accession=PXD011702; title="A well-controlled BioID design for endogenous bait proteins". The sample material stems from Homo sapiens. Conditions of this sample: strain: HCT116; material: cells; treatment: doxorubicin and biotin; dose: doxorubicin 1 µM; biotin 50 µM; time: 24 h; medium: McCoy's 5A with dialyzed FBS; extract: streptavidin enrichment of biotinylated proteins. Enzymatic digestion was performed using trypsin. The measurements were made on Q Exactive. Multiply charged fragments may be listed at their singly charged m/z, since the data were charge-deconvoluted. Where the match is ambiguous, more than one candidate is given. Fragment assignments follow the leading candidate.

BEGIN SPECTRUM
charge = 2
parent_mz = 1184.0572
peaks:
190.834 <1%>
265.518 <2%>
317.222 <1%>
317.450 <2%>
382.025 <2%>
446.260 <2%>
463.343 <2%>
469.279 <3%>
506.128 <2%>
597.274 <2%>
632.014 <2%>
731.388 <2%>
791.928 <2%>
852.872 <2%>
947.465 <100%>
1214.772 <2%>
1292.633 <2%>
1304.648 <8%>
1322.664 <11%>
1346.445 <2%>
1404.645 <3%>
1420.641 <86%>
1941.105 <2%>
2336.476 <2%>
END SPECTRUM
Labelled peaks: -
Hits: no peptide assigned